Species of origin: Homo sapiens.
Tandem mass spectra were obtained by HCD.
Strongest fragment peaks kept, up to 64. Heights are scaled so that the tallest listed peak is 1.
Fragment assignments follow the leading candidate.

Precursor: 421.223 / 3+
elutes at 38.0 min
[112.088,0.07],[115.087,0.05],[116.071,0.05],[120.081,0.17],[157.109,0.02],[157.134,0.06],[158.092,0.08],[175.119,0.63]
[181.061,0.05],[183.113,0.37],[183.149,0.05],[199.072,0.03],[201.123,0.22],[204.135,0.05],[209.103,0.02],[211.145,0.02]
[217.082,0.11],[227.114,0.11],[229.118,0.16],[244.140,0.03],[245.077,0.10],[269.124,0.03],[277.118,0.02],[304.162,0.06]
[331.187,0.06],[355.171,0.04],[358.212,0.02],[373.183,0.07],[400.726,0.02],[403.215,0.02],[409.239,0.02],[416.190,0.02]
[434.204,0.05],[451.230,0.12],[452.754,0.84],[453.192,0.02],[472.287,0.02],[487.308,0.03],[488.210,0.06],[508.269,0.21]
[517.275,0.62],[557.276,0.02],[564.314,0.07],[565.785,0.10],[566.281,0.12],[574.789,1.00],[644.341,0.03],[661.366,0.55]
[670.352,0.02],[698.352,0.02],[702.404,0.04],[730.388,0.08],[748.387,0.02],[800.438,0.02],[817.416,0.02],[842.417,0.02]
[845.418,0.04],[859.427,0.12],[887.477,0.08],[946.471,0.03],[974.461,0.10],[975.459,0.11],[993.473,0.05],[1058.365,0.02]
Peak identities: 574.79 y9++, 452.75 y7++, 175.12 y1, 517.28 y8++, 661.37 y5, 201.12 a2, 508.27 y8-H2O++, 120.08 immonium F, 229.12 b2, 566.28 y9-NH3++, 451.23 y3, 217.08 internal-ES, 565.79 y9-H2O++, 245.08 internal-DE, 158.09 y1-NH3, 887.48 y7-NH3, 373.18 internal-ESR, 112.09 immonium R-NH3, 564.31 y4, 488.21 internal-DESR, 331.19 y5++, 304.16 y2, 434.20 y3-NH3, 183.15 internal-PL-CO, 355.17 internal-ESR-H2O, 244.14 internal-SR, 199.07 internal-ES-H2O, 644.34 y5-NH3, 409.24 y6++, 277.12 internal-FE, 800.44 y6-NH3, 157.11 y1-H2O, 670.35 a6, 698.35 b6, 358.21 internal-PLF, 400.73 y6-NH3++, 211.15 internal-PL
First choice: LDESRPLFER, probability 0.99
Modified residues: none
Elemental formula: C55H88N16O18
Explained intensity: 79%
Protein's organism: Homo sapiens
Precursor neutral mass: 1260.647 Da